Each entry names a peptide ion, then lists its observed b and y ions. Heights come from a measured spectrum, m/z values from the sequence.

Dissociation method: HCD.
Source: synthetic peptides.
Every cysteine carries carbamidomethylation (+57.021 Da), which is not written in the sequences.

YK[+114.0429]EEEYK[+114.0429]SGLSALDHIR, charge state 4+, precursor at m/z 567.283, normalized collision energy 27
136.0744 -- 30 = Y immonium
175.1190 -- 6 = y1
213.1346 -- 6 = y3++
270.6481 -- 4 = y4++
288.2030 -- 5 = y2
327.1901 -- 6 = y5++
362.7086 -- 6 = y6++
397.1718 -- 2 = b5++
400.1840 -- 1 = b7+++
406.2247 -- 21 = y7++
425.2619 -- 14 = y3
437.5774 -- 13 = y11+++
462.7667 -- 8 = y8++
491.2774 -- 26 = y9++
491.9318 -- 20 = y12+++
534.7935 -- 100 = y10++
540.2889 -- 30 = y4
577.9602 -- 1 = y14+++
599.7724 -- 13 = b7++
620.9744 -- 6 = y15+++
643.2884 -- 4 = b8++
653.3729 -- 18 = y5
655.8624 -- 22 = y11++
664.2937 -- 8 = b4
701.6870 -- 9 = y16+++
724.4100 -- 14 = y6
737.3940 -- 8 = y12++
771.8572 -- 2 = b11++
793.3363 -- 21 = b5
807.3757 -- 4 = b12++
811.4421 -- 20 = y7
921.4312 -- 2 = b14++
956.3996 -- 16 = b6
981.5476 -- 2 = y9
1068.5796 -- 2 = y10

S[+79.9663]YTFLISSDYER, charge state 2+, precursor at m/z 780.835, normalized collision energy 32
175.1190 -- 16 = y1
331.0690 -- 13 = b2
432.1166 -- 15 = b3
435.2036 -- 4 = y7++
467.2249 -- 20 = y3
579.1851 -- 4 = b4
582.2518 -- 8 = y4
669.2839 -- 17 = y5
756.3159 -- 100 = y6
869.4000 -- 88 = y7
982.4840 -- 77 = y8
1129.5524 -- 42 = y9
1230.6001 -- 15 = y10

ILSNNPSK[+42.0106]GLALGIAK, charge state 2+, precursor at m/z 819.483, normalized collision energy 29
147.1128 -- 6 = y1
218.1499 -- 23 = y2
227.1754 -- 21 = b2
314.2074 -- 5 = b3
331.2340 -- 4 = y3
388.2554 -- 25 = y4
428.2504 -- 3 = b4
501.3395 -- 15 = y5
542.2933 -- 13 = b5
548.8398 -- 39 = y11++
572.3766 -- 18 = y6
605.8613 -- 9 = y12++
654.3695 -- 1 = b13++
662.8828 -- 1 = y13++
685.4607 -- 4 = y7
706.3988 -- 8 = y14++
742.4822 -- 43 = y8
746.4301 -- 1 = b15++
762.9409 -- 3 = y15++
896.4836 -- 1 = b8
912.5877 -- 10 = y9
999.6197 -- 12 = y10
1096.6725 -- 100 = y11
1137.6262 -- 1 = b11
1210.7155 -- 15 = y12
1307.7318 -- 1 = b13
1324.7583 -- 5 = y13
1411.7904 -- 18 = y14

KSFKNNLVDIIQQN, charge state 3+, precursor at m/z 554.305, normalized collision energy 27
133.0608 -- 62 = y1
216.1343 -- 2 = b2
261.1194 -- 27 = y2
363.2027 -- 3 = b3
389.1779 -- 6 = y3
416.7374 -- 3 = b7++
466.2716 -- 5 = b8++
491.2976 -- 1 = b4
502.2620 -- 2 = y4
523.7851 -- 39 = b9++
580.3271 -- 100 = b10++
636.8691 -- 45 = b11++
700.8984 -- 34 = b12++
719.3835 -- 2 = b6
764.9277 -- 13 = b13++
832.4676 -- 4 = b7
931.5359 -- 5 = b8
1046.5629 -- 6 = b9
1159.6470 -- 7 = b10
1272.7311 -- 4 = b11

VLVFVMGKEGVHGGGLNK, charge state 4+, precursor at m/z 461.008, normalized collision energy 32
147.1128 -- 23 = y1
213.1598 -- 56 = b2
261.1557 -- 15 = y2
341.6852 -- 12 = y7++
419.7301 -- 7 = y9++
428.5557 -- 10 = y13+++
461.5785 -- 13 = y14+++
484.2514 -- 3 = y10++
488.2827 -- 7 = y5
510.6013 -- 22 = y15+++
543.6241 -- 8 = y16+++
545.3042 -- 41 = y6
548.2989 -- 15 = y11++
576.8096 -- 62 = y12++
642.3299 -- 100 = y13++
682.3631 -- 31 = y7
691.8641 -- 54 = y14++
765.3983 -- 31 = y15++
781.4315 -- 3 = y8
838.4530 -- 24 = y9
967.4955 -- 17 = y10
1152.6119 -- 15 = y12
1283.6525 -- 6 = y13

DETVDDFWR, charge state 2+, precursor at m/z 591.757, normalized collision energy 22
175.1190 -- 11 = y1
245.0768 -- 65 = b2
346.1245 -- 35 = b3
361.1983 -- 10 = y2
419.1981 -- 4 = y6++
445.1929 -- 10 = b4
469.7220 -- 17 = y7++
508.2667 -- 9 = y3
623.2936 -- 14 = y4
738.3206 -- 100 = y5
837.3890 -- 50 = y6
938.4366 -- 76 = y7

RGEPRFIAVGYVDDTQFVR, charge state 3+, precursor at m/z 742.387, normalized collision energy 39
175.1190 -- 83 = y1
214.1299 -- 6 = b2
274.1874 -- 15 = y2
298.6668 -- 32 = b5++
343.1725 -- 59 = b3
372.2010 -- 6 = b6++
421.2558 -- 13 = y3
428.7430 -- 7 = b7++
440.2252 -- 3 = b4
464.2616 -- 11 = b8++
513.7958 -- 6 = b9++
542.3065 -- 18 = b10++
549.3143 -- 12 = y4
623.8382 -- 27 = b11++
650.3621 -- 100 = y5
673.3724 -- 12 = b12++
730.8859 -- 32 = b13++
765.3890 -- 51 = y6
788.3994 -- 49 = b14++
838.9232 -- 7 = b15++
880.4159 -- 57 = y7
893.4678 -- 3 = y15++
902.9525 -- 10 = b16++
941.9941 -- 17 = y16++
976.4867 -- 3 = b17++
979.4843 -- 40 = y8
1026.0209 -- 1 = b18++
1035.0261 -- 3 = y18++
1142.5476 -- 13 = y9
1199.5691 -- 50 = y10
1298.6376 -- 13 = y11
1369.6747 -- 10 = y12
1482.7587 -- 2 = y13
1629.8271 -- 2 = y14

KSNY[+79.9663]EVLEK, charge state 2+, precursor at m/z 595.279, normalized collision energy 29
147.1128 -- 89 = y1
216.1343 -- 11 = b2
276.1554 -- 80 = y2
330.1772 -- 3 = b3
351.6284 -- 3 = b5++
389.2395 -- 47 = y3
401.1626 -- 6 = b6++
487.7152 -- 2 = y7++
488.3079 -- 24 = y4
531.2312 -- 6 = y8++
573.2068 -- 8 = b4
617.3505 -- 9 = y5
702.2495 -- 35 = b5
801.3179 -- 80 = b6
860.3801 -- 12 = y6
914.4019 -- 70 = b7
974.4230 -- 30 = y7
1043.4445 -- 58 = b8
1061.4551 -- 100 = y8

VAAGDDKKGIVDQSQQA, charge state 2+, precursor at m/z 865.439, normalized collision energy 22
171.1128 -- 6 = b2
218.1135 -- 9 = y2
433.2041 -- 9 = y4
529.2253 -- 26 = b6
561.2627 -- 49 = y5
601.3304 -- 9 = y11++
658.8439 -- 21 = y12++
676.2897 -- 18 = y6
692.8570 -- 9 = b14++
744.8681 -- 18 = y14++
756.8863 -- 54 = b15++
775.3581 -- 17 = y7
780.3867 -- 48 = y15++
785.4152 -- 14 = b8
815.9052 -- 13 = y16++
820.9156 -- 100 = b16++
945.4636 -- 9 = y9
955.5208 -- 18 = b10
1054.5891 -- 39 = b11
1169.6161 -- 58 = b12
1201.6536 -- 27 = y11
1297.6747 -- 19 = b13